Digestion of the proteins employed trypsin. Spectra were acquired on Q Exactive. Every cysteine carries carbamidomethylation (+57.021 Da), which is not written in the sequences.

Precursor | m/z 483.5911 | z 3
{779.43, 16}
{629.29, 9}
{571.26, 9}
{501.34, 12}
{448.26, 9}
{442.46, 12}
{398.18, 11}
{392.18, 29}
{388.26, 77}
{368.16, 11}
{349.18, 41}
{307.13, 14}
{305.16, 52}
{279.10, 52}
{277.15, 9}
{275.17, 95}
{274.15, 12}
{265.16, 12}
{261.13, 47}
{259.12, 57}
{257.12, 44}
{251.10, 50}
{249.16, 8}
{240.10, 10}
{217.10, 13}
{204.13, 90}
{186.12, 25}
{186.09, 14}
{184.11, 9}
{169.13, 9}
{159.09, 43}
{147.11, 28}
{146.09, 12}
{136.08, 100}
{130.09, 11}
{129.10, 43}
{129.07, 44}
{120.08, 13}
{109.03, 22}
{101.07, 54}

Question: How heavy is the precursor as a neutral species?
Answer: 1447.751 Da. Working: subtract the proton mass 1.00728 from the m/z, then multiply by 3.

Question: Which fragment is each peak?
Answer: y(1) +K at 147.11; y(2) +G at 204.13; y(3) +A at 275.17; y(4) +L at 388.26; y(5) +L at 501.34; y(7) +DY at 779.43; b(2) +AG at 129.07; b(3) +Q at 257.12; b(5) +QW at 571.26; y(1)-H2O at 129.10; y(1)-NH3 at 130.09; y(2)-H2O at 186.12; b(3)-NH3 at 240.10; b(4)-NH3 at 368.16; a(2) at 101.07; int(GQ) at 186.09; int(YL-CO) at 249.16; int(DY-CO) at 251.10; int(YL) at 277.15; int(DY) at 279.10; int(DYL) at 392.18; immonium Y at 136.08; immonium W at 159.09

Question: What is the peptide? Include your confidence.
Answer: AGQQWVDYLLAGK
Match confidence: secure, 99%
Other possibilities: none close

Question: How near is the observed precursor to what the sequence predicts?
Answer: Theory gives m/z 483.5893; the error is then +3.8 ppm.